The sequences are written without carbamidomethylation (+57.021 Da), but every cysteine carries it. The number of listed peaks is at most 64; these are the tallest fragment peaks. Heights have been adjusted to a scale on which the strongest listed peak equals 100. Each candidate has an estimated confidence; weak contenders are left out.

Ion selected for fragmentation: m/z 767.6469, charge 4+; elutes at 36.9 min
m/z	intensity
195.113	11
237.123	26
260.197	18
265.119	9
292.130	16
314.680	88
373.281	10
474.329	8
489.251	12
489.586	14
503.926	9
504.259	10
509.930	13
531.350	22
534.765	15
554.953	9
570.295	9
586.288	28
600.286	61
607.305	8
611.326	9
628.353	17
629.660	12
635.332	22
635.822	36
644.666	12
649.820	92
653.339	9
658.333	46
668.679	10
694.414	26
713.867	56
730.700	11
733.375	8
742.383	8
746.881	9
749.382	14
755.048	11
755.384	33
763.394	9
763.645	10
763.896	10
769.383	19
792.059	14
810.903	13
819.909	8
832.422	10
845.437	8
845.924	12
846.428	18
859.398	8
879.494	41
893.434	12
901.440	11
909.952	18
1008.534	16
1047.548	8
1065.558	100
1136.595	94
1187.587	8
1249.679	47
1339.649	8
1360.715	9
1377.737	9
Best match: RSRIDYYGGMVKTYQLAGEGQYGTLLK
Confidence in the match: confident, 99%
Close rivals: none
Mods: none
Molecular formula: C137H215N37O41S
Calculated monoisotopic mass: 3066.5597 Da
Error: -0.4 ppm
Bonds covered: 17 of 26
Precursor neutral mass: 3066.558 Da
Peak identities: TY-CO internal 237.123, y_2 260.197, TY internal 265.119, YQ internal 292.130, b_5 2+ 314.680, y_3 373.281, y_4 474.329, b_13 3+ 509.930, y_5 531.350, b_9 2+ 534.765, b_10 2+ 600.286, b_5-NH3 611.326, b_5 628.353, b_16 3+ 644.666, b_11 2+ 649.820, y_6 694.414, b_12 2+ 713.867, b_13-H2O 2+ 755.384, precursor-NH3 4+ 763.394, precursor-NH3 4+ 13C 763.645, precursor-NH3 4+ 13C2 763.896, b_21 3+ 792.059, b_14 2+ 845.924, b_14 2+ 13C 846.428, y_8 879.494, b_15-NH3 2+ 901.440, b_15 2+ 909.952, y_9 1008.534, y_10-H2O 1047.548, y_10 1065.558, y_11 1136.595, b_21 2+ 1187.587, y_12 1249.679, b_24-NH3 2+ 1339.649, y_13-NH3 1360.715, y_13 1377.737

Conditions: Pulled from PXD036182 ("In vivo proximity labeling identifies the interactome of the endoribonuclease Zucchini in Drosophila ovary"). The origin of the sample is Drosophila melanogaster. Sample details: material: ovary; genotype: transgenic Zucchini-TurboID; treatment: bait: Zucchini-TurboID; extract: streptavidin-enriched biotinylated peptides. Proteins were subjected to digestion with trypsin. Mass spectrometer: Orbitrap Eclipse. Fragmentation method: HCD.